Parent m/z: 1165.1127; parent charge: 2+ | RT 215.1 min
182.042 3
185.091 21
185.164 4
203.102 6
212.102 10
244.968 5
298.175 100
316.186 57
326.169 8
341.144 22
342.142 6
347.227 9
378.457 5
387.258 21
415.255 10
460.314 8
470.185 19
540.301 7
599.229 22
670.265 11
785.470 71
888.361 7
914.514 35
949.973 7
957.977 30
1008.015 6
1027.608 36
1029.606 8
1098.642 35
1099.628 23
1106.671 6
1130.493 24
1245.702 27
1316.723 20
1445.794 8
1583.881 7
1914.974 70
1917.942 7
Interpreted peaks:
mz,ion
347.227,y3 +TVK
460.314,y4 +I
785.470,y7 +PID
914.514,y8 +E
1027.608,y9 +L
1098.642,y10 +A
1245.702,y11 +F
1316.723,y12 +A
1445.794,y13 +E
1914.974,y17
957.977,y17^2
203.102,b2 +TT
316.186,b3 +L
415.255,b4 +V
185.091,b2-H2O
298.175,b3-H2O
387.258,a4
212.102,internal-PN
326.169,internal-PID
341.144,internal-PNE
470.185,internal-PNEE
540.301,internal-PIDIT
599.229,internal-PNEEE
670.265,internal-PNEEEA
Top hit: TTLVPNEEEAFALEPIDITVK
ID confidence: confident, 99%
Other candidates: n/a
PTMs: none
Monoisotopic mass: 2328.2101 Da
Precursor mass error: +0.3 ppm
Matched intensity: 85%
Bond coverage: 12 of 20
From protein: Double-strand-break repair protein rad21 homolog (RAD21, O60216)
Observed mass: 2328.211 Da
Order not shown by the fragments: P5-E8, P15-D17, T19-K21

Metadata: This one is from Homo sapiens. Recorded for this sample: strain: K562; treatment: none (nuclear proteome); extract: nuclear extract, FASP digest; method: label-free, UPS2 spike-in. Fragmentation: HCD.